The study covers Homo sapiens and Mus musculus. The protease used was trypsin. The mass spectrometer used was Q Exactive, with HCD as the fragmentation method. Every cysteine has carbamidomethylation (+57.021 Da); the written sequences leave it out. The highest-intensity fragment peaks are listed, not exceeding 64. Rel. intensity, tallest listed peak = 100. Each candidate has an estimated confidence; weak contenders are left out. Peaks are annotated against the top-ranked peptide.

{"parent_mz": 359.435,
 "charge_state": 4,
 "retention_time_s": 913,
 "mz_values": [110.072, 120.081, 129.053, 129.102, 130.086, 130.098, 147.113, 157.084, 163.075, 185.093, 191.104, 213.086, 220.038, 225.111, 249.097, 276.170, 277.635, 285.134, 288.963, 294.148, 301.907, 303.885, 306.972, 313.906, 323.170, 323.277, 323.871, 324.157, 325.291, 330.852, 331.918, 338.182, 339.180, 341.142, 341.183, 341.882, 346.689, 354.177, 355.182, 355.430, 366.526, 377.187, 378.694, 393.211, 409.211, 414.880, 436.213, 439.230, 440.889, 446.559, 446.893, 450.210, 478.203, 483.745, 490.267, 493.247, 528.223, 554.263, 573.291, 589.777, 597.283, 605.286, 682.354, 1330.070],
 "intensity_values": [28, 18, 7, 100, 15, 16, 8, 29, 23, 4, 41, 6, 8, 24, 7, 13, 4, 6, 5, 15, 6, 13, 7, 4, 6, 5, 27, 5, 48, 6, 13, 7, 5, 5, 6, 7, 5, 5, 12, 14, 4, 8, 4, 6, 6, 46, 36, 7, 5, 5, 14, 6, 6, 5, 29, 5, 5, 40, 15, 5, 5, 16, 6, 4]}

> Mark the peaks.
147.11 y1
294.15 y2
554.26 y4
277.64 y4^2
682.35 y5
483.75 y7^2
605.29 y9^2
436.21 y10^3
341.18 b3
377.19 b6^2
129.10 y1-18
130.09 y1-17
393.21 y3-64
490.27 y4-64
573.29 y9-64^2
323.17 b3-18
324.16 b3-17
355.18 p-17^4
341.14 int(PDQ)
478.20 int(PDQH)
528.22 int(DQHF)
110.07 imm. H
120.08 imm. F
355.43 p-17^4 M+1

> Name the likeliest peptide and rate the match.
* KPDQHFKPYM[+15.9949]K (prob. 99%)

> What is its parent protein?
Autotaxin (Enpp2, Q9R1E6, Mus musculus), residues 415 to 425.

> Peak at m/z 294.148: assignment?
m/z 294.148: y2, the last 2 residues (MK), charge 1+.